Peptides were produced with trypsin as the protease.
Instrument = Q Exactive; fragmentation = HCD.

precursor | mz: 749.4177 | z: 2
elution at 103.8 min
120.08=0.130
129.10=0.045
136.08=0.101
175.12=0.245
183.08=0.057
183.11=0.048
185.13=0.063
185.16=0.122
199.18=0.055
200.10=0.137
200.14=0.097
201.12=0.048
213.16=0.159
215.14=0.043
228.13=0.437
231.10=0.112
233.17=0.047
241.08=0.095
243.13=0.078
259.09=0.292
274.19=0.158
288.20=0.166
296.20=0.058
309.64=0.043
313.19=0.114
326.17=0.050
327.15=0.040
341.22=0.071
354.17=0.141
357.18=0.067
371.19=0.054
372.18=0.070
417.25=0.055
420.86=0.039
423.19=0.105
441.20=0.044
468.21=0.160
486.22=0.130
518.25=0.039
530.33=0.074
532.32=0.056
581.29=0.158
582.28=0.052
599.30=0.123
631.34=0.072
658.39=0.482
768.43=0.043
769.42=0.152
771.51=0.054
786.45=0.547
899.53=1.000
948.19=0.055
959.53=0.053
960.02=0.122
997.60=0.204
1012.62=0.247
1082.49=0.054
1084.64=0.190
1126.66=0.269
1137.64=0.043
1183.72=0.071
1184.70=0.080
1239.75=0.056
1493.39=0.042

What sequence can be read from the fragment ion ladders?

Precursor neutral mass is 1496.821 Da (m/z 749.4177, charge state 2+).

Here is the y series, read from the C-terminus and starting from water plus a proton (19.018):
y1 175.12: +156.10 = R
y2 288.20: +113.08 = L/I
y3 417.25: +129.05 = E
y4 530.33: +113.08 = L/I
y 658.39: +128.06 = a gap that fits Q, or A + G (order open)
y 786.45: +128.06 = Q
y 899.53: +113.08 = L/I
y 1012.62: +113.09 = L/I
y 1126.66: +114.04 = N
y 1239.75: +113.09 = L/I
The whole peptide (MH+) lies 258.08 above the last y ion, matching maybe E + E

For the b series, read from the N-terminus and start from a proton (1.007):
b2 259.09: +258.08 = maybe E + E
b3 372.18: +113.09 = L/I
b4 486.22: +114.04 = N
b5 599.30: +113.08 = L/I

Sequence with mass gaps: {258.08}LNLLQ{128.06}LELR. L stands for leucine or isoleucine, which have the same mass.

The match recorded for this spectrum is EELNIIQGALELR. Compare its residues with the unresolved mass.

- EE: calculated 258.085, observed 258.08
- GA: calculated 128.059, observed 128.06
The peptide's calculated mass is 1496.820 Da.

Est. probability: 0.99
Assigned peaks: 175.12 [y1], 288.20 [y2], 417.25 [y3], 530.33 [y4], 658.39 [y6], 786.45 [y7], 899.53 [y8], 1012.62 [y9], 1126.66 [y10], 1239.75 [y11], 259.09 [b2], 372.18 [b3], 486.22 [b4], 599.30 [b5], 768.43 [y7-H2O], 769.42 [y7-NH3], 241.08 [b2-H2O], 354.17 [b3-H2O], 468.21 [b4-H2O], 581.29 [b5-H2O], 582.28 [b5-NH3], 231.10 [a2], 185.13 [internal AL], 200.14 [internal LN-CO], 215.14 [internal EL-CO], 228.13 [internal LN], 243.13 [internal EL], 341.22 [internal LNI], 357.18 [internal ELN], 371.19 [internal GALE]